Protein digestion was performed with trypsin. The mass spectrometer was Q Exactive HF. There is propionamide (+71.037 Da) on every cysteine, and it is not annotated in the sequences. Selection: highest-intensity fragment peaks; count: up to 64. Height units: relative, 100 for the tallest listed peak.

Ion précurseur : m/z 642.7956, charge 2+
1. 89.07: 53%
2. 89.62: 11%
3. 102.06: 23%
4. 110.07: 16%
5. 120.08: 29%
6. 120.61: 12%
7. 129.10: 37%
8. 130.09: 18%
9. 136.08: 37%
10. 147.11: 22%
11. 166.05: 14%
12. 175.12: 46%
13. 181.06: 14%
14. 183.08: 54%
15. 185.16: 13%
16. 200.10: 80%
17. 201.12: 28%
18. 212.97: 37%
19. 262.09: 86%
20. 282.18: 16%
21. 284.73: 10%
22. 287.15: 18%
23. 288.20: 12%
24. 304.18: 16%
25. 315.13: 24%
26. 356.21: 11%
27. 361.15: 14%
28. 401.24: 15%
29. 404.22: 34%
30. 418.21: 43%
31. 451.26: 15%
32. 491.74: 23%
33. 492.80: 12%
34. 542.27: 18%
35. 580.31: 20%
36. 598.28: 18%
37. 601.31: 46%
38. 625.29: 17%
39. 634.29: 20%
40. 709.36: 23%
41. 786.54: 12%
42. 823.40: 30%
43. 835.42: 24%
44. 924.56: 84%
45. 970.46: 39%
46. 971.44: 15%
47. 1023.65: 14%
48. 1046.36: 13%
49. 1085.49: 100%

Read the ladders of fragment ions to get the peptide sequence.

The precursor's neutral mass is 1283.577 Da, given m/z 642.7956 and charge 2+.

Reading from the C-terminal end, the y series starts at water plus a proton (19.018):
y1 175.12: +156.10 = R
y2 288.20: +113.08 = L/I
y3 451.26: +163.06 = Y
y4 580.31: +129.05 = E
y5 709.36: +129.05 = E
y6 823.40: +114.04 = N
y7 970.46: +147.06 = F
y8 1085.49: +115.03 = D
Step from the final y ion to the whole peptide (MH+): 199.09 = a gap, perhaps A + Q

b series, N-terminal residue first, counted from a proton (1.007):
b2 200.10: +199.09 = a gap, perhaps A + Q
b3 315.13: +115.03 = D

These singly charged ions give only part of the sequence: <gap 199.09>DFNEEYLR. Read L as L or I.

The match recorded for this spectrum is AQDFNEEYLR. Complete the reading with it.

199.09 Da is AQ, whose residues add up to 199.096.
Its calculated mass is 1283.578 Da, and the precursor gives 1283.577.

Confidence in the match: almost certain
Assignments: 175.12 y_1; 288.20 y_2; 451.26 y_3; 580.31 y_4; 709.36 y_5; 823.40 y_6; 970.46 y_7; 1085.49 y_8; 200.10 b_2; 315.13 b_3; 598.28 y_9-H2O(2+); 183.08 b_2-NH3; 634.29 parent-NH3(2+); 102.06 Imm-E; 120.08 Imm-F; 136.08 Imm-Y